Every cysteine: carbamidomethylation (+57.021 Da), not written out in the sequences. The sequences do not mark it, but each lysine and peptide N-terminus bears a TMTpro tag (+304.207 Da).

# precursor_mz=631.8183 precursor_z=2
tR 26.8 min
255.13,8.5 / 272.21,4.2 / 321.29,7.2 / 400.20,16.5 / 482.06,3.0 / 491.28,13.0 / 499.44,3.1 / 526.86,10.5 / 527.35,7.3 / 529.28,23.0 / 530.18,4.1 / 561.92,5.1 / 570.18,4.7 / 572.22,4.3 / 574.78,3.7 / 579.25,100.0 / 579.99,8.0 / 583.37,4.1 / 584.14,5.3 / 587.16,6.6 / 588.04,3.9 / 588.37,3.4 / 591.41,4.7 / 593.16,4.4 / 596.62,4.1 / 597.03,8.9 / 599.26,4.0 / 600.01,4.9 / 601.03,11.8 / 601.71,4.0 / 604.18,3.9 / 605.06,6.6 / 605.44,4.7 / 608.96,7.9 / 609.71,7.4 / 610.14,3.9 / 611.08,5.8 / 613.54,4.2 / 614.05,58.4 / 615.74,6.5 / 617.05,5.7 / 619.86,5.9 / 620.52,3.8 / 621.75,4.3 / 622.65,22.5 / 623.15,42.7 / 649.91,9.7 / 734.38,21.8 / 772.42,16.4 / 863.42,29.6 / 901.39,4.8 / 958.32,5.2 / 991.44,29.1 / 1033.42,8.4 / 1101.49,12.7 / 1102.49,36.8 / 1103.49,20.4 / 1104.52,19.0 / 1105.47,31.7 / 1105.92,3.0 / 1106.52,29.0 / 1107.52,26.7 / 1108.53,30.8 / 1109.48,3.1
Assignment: GEGGEEQPR, probability 0.99
PTMs: only the fixed ones
Molecular formula: C45[13C]7H84N14[15N]2O20
Calculated mass: 1261.6223 Da
Precursor mass error: -0.2 ppm
Matched intensity: 26%
From protein: Putative membrane protein (KY5_2107, A0A291Q6K6)
Location: 19-27
Species: Streptomyces formicae
Neutral mass: 1261.622 Da
Order not fixed by the main ion series: P8-R9
Identified fragments:
255.13,y2-NH3
272.21,y2
400.20,y3
491.28,b2
529.28,y4
530.18,y4 isotope
605.44,b4
623.15,precursor-H2O^2+
734.38,b5
772.42,y7
863.42,b6
901.39,y8
991.44,b7

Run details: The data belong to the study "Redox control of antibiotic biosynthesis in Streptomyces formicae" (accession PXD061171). Taxonomy: Streptomyces formicae. Sample details: material: whole-cell biomass; medium: SFM agar; time: 5 days growth. Peptides were produced with trypsin as the protease. The instrument was Orbitrap Eclipse, and the fragmentation method was CID. Fragment masses are of low resolution, good to about 0.5 m/z.